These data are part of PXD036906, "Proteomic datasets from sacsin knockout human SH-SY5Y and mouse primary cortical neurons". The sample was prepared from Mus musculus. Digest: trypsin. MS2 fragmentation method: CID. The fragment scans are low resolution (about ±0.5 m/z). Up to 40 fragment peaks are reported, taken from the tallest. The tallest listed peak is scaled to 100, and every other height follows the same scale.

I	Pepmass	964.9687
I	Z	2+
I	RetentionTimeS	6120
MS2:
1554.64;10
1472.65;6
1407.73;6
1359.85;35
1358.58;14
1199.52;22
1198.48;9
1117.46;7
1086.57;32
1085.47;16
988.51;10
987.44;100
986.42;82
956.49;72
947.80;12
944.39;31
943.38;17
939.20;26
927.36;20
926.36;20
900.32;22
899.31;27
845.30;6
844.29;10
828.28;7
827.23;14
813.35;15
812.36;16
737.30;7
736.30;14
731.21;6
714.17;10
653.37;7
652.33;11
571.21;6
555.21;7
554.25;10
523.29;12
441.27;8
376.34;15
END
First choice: QDVDLC[Carbamidomethyl]LVSSC[Carbamidomethyl]EFK[TMT6plex] - 0.99
Mods: carbamidomethylation on C6, carbamidomethylation on C11 and a TMT 6/10/11-plex tag on K14
Chemical formula: C79[13C]4H134N19[15N]O28S2
Mass error: +0.3 ppm
Backbone bonds with an ion: 10 of 13
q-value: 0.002
Species: Mus musculus
Neutral mass: 1927.923 Da
Order taken from the database: Q1-D4
Assigned peaks:
- 376.34: y1
- 523.29: y2
- 554.25: b5-NH3
- 571.21: b5
- 652.33: y3
- 714.17: b6-NH3
- 731.21: b6
- 736.30: y10^2+
- 812.36: y4
- 827.23: b7-NH3
- 828.28: b7-NH3 M+1
- 844.29: b7
- 845.30: b7 M+1
- 899.31: y5
- 926.36: b8-NH3
- 943.38: b8
- 986.42: y6
- 1085.47: y7
- 1117.46: b10
- 1198.48: y8
- 1358.58: y9